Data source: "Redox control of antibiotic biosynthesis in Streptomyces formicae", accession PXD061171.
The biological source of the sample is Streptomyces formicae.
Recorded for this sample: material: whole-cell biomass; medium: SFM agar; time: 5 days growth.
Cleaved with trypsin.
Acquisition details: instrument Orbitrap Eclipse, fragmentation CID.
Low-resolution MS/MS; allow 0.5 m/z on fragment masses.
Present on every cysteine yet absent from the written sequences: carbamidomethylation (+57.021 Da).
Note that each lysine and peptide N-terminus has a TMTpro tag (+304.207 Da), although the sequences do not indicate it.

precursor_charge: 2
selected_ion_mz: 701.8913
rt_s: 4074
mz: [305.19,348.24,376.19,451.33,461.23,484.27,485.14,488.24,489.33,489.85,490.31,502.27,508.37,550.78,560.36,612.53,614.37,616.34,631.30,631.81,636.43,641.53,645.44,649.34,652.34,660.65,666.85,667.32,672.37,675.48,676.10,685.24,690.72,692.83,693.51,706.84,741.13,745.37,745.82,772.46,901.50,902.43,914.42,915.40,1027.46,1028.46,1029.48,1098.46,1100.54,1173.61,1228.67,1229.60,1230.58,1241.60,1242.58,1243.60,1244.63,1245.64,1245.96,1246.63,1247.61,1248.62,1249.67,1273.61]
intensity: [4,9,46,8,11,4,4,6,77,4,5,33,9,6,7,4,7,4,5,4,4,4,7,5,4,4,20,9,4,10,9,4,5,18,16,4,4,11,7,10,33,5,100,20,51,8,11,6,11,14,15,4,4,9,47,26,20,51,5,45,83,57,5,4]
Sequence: ALPWEQAQR (confidence 99%)
Mods: only the fixed ones | Mass error: -0.6 ppm | Share of listed intensity explained: 46% | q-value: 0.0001 | Source protein: Short-chain dehydrogenase/reductase SDR (KY5_0928c, A0A291Q377) | Taxon: Streptomyces formicae | Neutral mass: 1401.768 Da
Peaks accounted for:
ion	m/z
a1	348.24
b1	376.19
a2	461.23
y4-H2O	484.27
y4-NH3	485.14
b2	489.33
y4	502.27
y5-NH3	614.37
y5	631.30
p-H2O++	692.83
b4	772.46
b5	901.50
b5 M+1	902.43
y7	914.42
y7 M+1	915.40
y8	1027.46
y8 M+1	1028.46
b6	1029.48
b7	1100.54
b8	1228.67
b8 M+1	1229.60